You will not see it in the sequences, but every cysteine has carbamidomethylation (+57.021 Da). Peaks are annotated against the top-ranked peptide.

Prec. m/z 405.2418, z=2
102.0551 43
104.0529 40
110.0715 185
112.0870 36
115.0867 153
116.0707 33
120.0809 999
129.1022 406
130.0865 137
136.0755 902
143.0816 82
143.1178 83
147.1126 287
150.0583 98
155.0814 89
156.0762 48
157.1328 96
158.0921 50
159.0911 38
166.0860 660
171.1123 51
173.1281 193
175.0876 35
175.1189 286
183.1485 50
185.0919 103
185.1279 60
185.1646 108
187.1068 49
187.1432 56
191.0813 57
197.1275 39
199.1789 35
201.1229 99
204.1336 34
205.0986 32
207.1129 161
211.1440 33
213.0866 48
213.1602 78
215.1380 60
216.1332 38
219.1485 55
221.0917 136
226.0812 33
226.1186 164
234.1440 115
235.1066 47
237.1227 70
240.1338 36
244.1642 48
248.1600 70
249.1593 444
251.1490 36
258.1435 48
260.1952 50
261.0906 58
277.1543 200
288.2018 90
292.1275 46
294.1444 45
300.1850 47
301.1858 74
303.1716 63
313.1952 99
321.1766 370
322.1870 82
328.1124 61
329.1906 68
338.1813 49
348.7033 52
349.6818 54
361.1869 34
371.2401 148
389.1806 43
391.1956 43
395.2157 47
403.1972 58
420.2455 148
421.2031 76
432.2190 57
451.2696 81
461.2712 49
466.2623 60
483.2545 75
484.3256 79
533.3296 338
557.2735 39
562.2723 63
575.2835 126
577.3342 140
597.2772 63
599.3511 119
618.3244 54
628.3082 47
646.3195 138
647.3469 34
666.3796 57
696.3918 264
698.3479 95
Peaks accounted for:
147.1126 y1
234.1440 y2
321.1766 y3
420.2455 y4
533.3296 y5
696.3918 y6
348.7033 y6++
277.1543 b2
129.1022 y1-H2O
130.0865 y1-NH3
216.1332 y2-H2O
249.1593 a2
136.0755 Imm-Y
Top candidate: IYLVSSK
Estimated confidence: 0.98
Also possible: none found
Modified residues: none | Chemical formula: C38H64N8O11 | Theoretical neutral mass: 808.4695 Da | Precursor mass error: -0.5 ppm | Cleavages seen: 6 of 6 | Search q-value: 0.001 | Neutral mass: 808.469 Da | Stretches of unproven order: none

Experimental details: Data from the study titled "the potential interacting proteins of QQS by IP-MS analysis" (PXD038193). The sample was obtained from Arabidopsis thaliana. Sample conditions: material: anthers; time: flower stage 12-15; genotype: wild type; extract: anti-FLAG immunoprecipitation. The protease used was trypsin. Fragmentation by HCD; spectra measured on LTQ.